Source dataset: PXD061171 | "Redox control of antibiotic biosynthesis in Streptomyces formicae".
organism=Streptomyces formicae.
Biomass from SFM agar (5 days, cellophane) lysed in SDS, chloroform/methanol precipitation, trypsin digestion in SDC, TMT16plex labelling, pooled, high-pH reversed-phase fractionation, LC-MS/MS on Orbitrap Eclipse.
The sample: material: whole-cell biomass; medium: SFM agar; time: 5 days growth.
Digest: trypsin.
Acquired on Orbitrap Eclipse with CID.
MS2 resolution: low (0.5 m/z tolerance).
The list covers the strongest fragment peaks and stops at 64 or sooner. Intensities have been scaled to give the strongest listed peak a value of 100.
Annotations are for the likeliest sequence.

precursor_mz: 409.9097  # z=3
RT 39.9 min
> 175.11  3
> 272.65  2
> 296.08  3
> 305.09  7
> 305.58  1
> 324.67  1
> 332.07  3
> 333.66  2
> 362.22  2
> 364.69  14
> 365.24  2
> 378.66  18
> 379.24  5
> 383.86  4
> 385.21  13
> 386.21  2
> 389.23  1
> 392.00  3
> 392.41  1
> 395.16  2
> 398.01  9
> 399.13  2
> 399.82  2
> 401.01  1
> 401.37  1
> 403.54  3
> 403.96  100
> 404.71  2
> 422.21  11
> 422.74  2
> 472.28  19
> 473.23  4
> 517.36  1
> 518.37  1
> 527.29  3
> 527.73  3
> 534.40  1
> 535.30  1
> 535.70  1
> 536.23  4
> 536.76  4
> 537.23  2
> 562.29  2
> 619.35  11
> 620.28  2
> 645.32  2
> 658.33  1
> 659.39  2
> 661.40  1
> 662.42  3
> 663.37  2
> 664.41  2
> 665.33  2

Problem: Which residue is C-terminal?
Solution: Arginine [R].

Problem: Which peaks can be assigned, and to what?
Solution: 403.96 [precursor-H2O^3+], 472.28 [y4], 378.66 [b5^2+], 385.21 [y3], 619.35 [b4], 422.21 [b6^2+], 305.09 [y5^2+], 473.23 [y4 isotope], 527.29 [b8^2+], 175.11 [y1], 333.66 [y6^2+], 386.21 [y3 isotope], 620.28 [b4 isotope]

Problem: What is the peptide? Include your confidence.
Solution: [+304.2071]-VTGGHSPIR (high)

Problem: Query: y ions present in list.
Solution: y1, y3, y4, y5 and y6.

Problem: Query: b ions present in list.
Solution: b4, b5, b6 and b8.